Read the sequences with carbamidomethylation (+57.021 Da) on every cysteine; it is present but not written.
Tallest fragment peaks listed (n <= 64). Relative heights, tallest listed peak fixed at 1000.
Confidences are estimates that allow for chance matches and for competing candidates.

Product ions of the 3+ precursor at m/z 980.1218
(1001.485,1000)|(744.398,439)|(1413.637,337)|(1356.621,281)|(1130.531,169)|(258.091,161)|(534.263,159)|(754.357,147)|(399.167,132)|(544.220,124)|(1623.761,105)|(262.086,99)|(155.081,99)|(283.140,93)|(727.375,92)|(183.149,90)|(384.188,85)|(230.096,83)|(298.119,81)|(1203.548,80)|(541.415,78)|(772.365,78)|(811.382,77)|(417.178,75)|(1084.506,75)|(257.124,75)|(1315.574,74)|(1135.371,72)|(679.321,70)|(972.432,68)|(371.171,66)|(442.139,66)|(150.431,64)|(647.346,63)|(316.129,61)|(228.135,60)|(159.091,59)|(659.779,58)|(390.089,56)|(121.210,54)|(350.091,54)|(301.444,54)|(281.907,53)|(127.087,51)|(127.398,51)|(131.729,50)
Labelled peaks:
534.263,y5
647.346,y6 +I
744.398,y7 +P
1001.485,y9 +PC
1130.531,y10 +E
1356.621,y12 +PE
1413.637,y13 +G
1623.761,y15 +PL
316.129,b2 +EW
417.178,b3 +T
772.365,b6 +VQQ
1315.574,b11
727.375,y7-NH3
1203.548,y22-NH3(2+)
298.119,b2-H2O
399.167,b3-H2O
754.357,b6-H2O
127.087,int(PG-CO)
155.081,int(PG)
228.135,int(VQ)
230.096,int(CP-CO)
257.124,int(QQ)
258.091,int(CP)
262.086,int(TC)
283.140,int(QPG)
384.188,int(PGQT)
544.220,int(PGQTC)
159.091,imm. W
Candidate: EWTVQQPGQTCPLGPEEPCPISQGSR, probability 90%
PTMs: only the fixed ones
Formula: C124H192N36O43S2
Calculated mass: 2937.3385 Da
Mass error: +1.7 ppm
Intensity explained: 79%
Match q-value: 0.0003
Observed mass: 2937.344 Da

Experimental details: Proteins were cut into peptides with trypsin. MS/MS acquired on Q Exactive.